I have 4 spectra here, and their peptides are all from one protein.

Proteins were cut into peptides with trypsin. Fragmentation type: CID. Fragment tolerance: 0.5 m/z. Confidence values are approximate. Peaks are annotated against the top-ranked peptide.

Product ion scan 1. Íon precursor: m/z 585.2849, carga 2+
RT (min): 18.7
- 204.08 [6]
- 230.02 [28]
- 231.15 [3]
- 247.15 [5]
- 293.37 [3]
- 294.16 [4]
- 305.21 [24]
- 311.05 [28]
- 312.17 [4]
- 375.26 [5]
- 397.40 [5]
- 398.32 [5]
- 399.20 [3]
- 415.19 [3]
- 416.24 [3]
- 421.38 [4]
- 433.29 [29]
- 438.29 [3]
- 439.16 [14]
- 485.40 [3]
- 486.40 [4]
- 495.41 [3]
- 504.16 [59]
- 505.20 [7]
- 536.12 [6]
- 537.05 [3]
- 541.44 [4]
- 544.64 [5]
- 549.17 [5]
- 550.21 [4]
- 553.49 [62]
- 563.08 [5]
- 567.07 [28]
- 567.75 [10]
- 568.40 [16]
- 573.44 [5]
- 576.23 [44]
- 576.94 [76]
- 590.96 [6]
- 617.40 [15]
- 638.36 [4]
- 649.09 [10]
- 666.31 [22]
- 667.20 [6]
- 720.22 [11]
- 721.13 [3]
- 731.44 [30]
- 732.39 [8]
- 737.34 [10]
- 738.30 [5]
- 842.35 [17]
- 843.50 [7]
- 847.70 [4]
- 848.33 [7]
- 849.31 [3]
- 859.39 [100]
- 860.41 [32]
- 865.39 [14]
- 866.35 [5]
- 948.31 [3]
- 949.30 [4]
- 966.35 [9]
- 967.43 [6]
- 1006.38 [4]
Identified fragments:
m/z 859.39: y8
m/z 504.16: y5
m/z 576.23: parent-18^2
m/z 860.41: y8 13C
m/z 731.44: y7
m/z 433.29: y4
m/z 311.05: b2
m/z 305.21: y3
m/z 666.31: b5
m/z 617.40: y6
m/z 439.16: b3
m/z 865.39: b7
m/z 720.22: b6-17
m/z 737.34: b6
m/z 966.35: b8
m/z 732.39: y7 13C
m/z 848.33: b7-17
m/z 505.20: y5 13C
m/z 204.08: y2
m/z 536.12: b4-17
m/z 667.20: b5 13C
m/z 967.43: b8 13C
m/z 866.35: b7 13C
m/z 738.30: b6 13C
m/z 416.24: y4-17
m/z 415.19: y4-18
m/z 537.05: b4-17 13C
m/z 849.31: b7-17 13C
m/z 721.13: b6-17 13C
Best match: YM(+15.99)QNLAQTGK [very strong, 99%]

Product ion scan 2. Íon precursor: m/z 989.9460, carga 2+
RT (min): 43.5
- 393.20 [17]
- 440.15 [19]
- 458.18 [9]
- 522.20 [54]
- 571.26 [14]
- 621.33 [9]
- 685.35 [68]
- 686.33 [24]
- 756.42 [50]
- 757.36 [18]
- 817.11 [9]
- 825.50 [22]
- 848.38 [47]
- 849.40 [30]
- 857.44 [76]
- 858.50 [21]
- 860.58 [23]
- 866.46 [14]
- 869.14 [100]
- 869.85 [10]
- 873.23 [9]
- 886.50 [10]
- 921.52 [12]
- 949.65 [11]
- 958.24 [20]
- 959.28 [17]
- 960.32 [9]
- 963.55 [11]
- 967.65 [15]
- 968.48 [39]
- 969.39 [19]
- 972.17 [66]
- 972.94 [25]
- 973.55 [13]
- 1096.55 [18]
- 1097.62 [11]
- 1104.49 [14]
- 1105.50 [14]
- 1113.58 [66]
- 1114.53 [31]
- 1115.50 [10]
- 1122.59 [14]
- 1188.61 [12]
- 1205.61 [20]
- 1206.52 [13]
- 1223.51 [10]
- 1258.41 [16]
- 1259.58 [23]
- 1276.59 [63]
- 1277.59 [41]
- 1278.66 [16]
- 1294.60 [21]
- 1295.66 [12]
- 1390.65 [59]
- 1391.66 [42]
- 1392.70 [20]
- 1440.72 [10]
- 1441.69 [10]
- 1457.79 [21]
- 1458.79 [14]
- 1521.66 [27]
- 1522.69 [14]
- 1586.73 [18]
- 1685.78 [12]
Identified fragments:
m/z 869.14: y14^2
m/z 857.44: y7
m/z 685.35: y5
m/z 1113.58: y9
m/z 1276.59: y10
m/z 1390.65: y11
m/z 522.20: y4
m/z 756.42: y6
m/z 848.38: b7-18
m/z 1391.66: y11 13C
m/z 1277.59: y10 13C
m/z 968.48: y8-17
m/z 1114.53: y9 13C
m/z 1521.66: y12
m/z 1259.58: y10-17
m/z 825.50: y13^2
m/z 1294.60: b11
m/z 1457.79: b12
m/z 858.50: y7 13C
m/z 1205.61: b10-18
m/z 440.15: b4-18
m/z 969.39: y8-17 13C
m/z 757.36: y6 13C
m/z 1586.73: b13
m/z 1096.55: y9-17
m/z 393.20: y3
m/z 571.26: b5-18
m/z 1522.69: y12 13C
m/z 1122.59: b9
m/z 866.46: b7
m/z 1105.50: b9-17
m/z 1104.49: b9-18
m/z 1458.79: b12 13C
m/z 1295.66: b11 13C
m/z 1685.78: b14
m/z 1097.62: y9-17 13C
m/z 1440.72: b12-17
m/z 1223.51: b10
m/z 1441.69: b12-17 13C
m/z 458.18: b4
Best match: EISQMNYQQTAYEVM(+15.99)K [very strong, 99%]

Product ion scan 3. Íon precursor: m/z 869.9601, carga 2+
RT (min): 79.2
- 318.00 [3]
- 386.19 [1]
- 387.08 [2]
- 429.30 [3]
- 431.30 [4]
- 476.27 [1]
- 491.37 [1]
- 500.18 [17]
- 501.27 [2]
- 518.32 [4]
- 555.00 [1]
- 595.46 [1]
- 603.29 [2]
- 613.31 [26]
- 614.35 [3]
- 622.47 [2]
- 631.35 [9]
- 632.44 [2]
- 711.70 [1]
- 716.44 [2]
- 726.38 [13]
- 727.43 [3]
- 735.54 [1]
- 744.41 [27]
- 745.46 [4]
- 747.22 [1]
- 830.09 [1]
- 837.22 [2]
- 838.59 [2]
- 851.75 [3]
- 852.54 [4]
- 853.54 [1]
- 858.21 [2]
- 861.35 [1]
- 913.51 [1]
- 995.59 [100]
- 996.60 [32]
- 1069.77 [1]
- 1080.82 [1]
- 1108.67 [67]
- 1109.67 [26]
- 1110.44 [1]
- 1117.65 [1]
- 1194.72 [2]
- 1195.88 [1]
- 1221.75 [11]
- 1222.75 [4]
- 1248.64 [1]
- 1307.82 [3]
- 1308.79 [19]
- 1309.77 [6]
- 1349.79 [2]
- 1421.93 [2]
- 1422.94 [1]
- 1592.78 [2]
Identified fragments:
m/z 995.59: y9
m/z 1108.67: y10
m/z 996.60: y9 13C
m/z 744.41: b7
m/z 613.31: b6-18
m/z 1109.67: y10 13C
m/z 1308.79: y12
m/z 500.18: b5-18
m/z 726.38: b7-18
m/z 1221.75: y11
m/z 631.35: b6
m/z 1309.77: y12 13C
m/z 745.46: b7 13C
m/z 518.32: b5
m/z 431.30: b4
m/z 1222.75: y11 13C
m/z 318.00: b3
m/z 632.44: b6 13C
m/z 501.27: b5-18 13C
m/z 1349.79: b12
m/z 1248.64: b11
m/z 1117.65: b10
m/z 491.37: y5
Best match: DMALSILPYLMTTAAK [very strong, 99%]

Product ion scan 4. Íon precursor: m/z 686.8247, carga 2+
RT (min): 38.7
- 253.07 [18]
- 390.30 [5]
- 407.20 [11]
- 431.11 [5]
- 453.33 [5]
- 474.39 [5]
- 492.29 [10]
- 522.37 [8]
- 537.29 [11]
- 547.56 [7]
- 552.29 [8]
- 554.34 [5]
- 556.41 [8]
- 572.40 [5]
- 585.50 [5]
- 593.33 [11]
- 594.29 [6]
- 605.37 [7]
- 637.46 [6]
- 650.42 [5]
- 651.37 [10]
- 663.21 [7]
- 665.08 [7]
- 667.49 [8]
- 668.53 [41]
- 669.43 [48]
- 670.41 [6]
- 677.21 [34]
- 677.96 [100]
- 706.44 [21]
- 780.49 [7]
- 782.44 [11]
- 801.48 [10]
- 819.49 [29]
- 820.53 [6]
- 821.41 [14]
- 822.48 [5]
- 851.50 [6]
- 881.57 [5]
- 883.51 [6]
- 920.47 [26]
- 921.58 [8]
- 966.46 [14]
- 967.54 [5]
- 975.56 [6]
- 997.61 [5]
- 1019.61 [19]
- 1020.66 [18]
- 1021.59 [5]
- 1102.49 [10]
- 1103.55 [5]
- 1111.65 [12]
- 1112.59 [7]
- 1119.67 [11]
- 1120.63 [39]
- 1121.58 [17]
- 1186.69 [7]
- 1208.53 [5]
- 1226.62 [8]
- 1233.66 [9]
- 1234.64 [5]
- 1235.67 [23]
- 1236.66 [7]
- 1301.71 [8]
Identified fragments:
m/z 677.96: parent-18^2
m/z 1120.63: y10
m/z 920.47: y8
m/z 1235.67: y11
m/z 1019.61: y9
m/z 253.07: b2
m/z 1121.58: y10 13C
m/z 821.41: y7
m/z 966.46: b9
m/z 407.20: y3
m/z 593.33: y5
m/z 1102.49: y10-18
m/z 921.58: y8 13C
m/z 552.29: b5
m/z 1226.62: b11
m/z 522.37: y4
m/z 1236.66: y11 13C
m/z 780.49: b7
m/z 851.50: b8
m/z 967.54: b9 13C
m/z 822.48: y7 13C
m/z 1208.53: b11-18
m/z 453.33: b4
m/z 390.30: y3-17
Best match: HDTVVEVADMEK [very strong, 99%]

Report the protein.
Threonine synthase (SAMN02745229_03734, A0A1M6EI46, Butyrivibrio fibrisolvens).

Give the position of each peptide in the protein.
EISQMNYQQTAYEVMK (47-62), DMALSILPYLMTTAAK (114-129), YMQNLAQTGK (348-357), HDTVVEVADMEK (476-487).

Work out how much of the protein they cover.
A total of 54 of 495 residues (11%).